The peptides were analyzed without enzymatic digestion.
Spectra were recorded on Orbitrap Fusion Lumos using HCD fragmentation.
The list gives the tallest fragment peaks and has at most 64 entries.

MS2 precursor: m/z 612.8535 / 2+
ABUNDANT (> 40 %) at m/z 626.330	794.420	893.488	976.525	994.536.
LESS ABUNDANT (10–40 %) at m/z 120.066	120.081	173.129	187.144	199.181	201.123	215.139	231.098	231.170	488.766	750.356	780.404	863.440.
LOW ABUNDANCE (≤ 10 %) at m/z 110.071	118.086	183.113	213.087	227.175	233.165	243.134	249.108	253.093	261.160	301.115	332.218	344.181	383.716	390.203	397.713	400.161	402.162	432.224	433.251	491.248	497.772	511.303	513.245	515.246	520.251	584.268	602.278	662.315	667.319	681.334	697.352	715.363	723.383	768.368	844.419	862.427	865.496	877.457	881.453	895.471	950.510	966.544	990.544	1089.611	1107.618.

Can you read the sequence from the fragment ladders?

A precursor at m/z 612.8535 with charge 2+ means a neutral mass of 1223.692 Da.

y ladder, starting at 19.018 for water plus a proton, read from the C-terminus:
y1 118.086: +99.068 = V
y2 231.170: +113.084 = L/I
y3 332.218: +101.048 = T
From the last y ion to the whole peptide (MH+): 892.48 = unidentified residues

b ions: N-terminus first, starting mass one proton (1.007):
b2 227.175: +226.168 = maybe L/I + L/I
b4 511.303: +284.128 = a gap, perhaps F + H
b5 626.330: +115.027 = D
b6 723.383: +97.053 = P
b7 794.420: +71.037 = A
b8 893.488: +99.068 = V
b9 994.536: +101.048 = T
b10 1107.618: +113.082 = L/I
Last b ion to whole peptide (MH+, less water): 99.07 = V

These singly charged ions give only part of the sequence: (226.168 Da)(284.128 Da)DPAVTLV. L is written for L/I.

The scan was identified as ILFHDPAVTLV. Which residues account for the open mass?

Gap 226.168 -> IL (226.168)
Gap 284.128 -> FH (284.127)
The whole peptide comes to 1223.691 Da, against 1223.692 measured.

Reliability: near certain
Marked peaks:
ion	m/z
imm(H)	110.071
y1	118.086
imm(F)	120.081
VT-CO internal	173.129
VT-H2O internal	183.113
TL-CO internal	187.144
a2	199.181
VT internal	201.123
DP internal	213.087
TL internal	215.139
b2	227.175
y2	231.170
LF-CO internal	233.165
HD internal	253.093
LF internal	261.160
y3	332.218
b7++	397.713
FHD internal	400.161
b9-H2O++	488.766
b9++	497.772
b4	511.303
LFHD internal	513.245
b5	626.330
b6	723.383
b7	794.420
a8	865.496
b8	893.488
a9	966.544
b9-H2O	976.525
b9	994.536
b10-H2O	1089.611
b10	1107.618